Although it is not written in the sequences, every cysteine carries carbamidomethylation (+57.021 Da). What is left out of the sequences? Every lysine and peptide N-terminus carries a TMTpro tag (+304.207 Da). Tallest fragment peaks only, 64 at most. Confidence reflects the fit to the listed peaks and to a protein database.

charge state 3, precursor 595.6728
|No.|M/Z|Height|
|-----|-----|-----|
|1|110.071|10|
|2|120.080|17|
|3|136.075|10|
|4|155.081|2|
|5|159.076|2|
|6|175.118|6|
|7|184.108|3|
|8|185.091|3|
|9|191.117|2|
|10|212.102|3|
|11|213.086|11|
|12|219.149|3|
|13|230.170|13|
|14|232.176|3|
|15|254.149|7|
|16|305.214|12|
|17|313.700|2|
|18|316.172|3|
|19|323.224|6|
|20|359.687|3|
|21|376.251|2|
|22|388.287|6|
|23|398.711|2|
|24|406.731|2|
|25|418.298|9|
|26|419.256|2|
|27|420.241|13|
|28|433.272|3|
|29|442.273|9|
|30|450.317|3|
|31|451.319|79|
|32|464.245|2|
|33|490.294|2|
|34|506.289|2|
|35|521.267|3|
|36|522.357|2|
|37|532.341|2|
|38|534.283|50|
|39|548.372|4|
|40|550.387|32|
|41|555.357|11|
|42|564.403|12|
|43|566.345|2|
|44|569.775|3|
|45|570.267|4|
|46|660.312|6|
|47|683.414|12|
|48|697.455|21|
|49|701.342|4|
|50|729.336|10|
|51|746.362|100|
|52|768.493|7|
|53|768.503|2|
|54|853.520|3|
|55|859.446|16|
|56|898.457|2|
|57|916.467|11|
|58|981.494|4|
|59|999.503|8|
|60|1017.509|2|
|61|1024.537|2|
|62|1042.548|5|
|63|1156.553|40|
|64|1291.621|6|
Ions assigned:
| m/z | ion |
|---|---|
| 451.32 | y1 +K |
| 550.39 | y2 +V |
| 697.46 | y3 +F |
| 768.49 | y4 +A |
| 420.24 | b1 +D |
| 534.28 | b2 +N |
| 746.36 | b4 +PD |
| 859.45 | b5 +L |
| 916.47 | b6 +G |
| 1017.51 | b7 +T |
| 729.34 | b4-NH3 |
| 898.46 | b6-H2O |
| 999.50 | b7-H2O |
| 506.29 | a2 |
| 159.08 | internal-GT |
| 184.11 | internal-NP-CO |
| 185.09 | internal-PD-CO |
| 212.10 | internal-NP |
| 213.09 | internal-PD |
| 120.08 | imm F |
| 305.21 | intact tag |
Proposed peptide: DNPDLGTAFVK (0.99)
Calculated monoisotopic mass: 1783.9965 Da
Precursor mass error: +0.0 ppm
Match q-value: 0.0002
Species: Mus musculus
Observed mass: 1783.997 Da

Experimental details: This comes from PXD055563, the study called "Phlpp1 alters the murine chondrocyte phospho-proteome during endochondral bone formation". Species sampled: Mus musculus. Proteins were cut into peptides with trypsin. For these measurements the instrument was Orbitrap Fusion Lumos.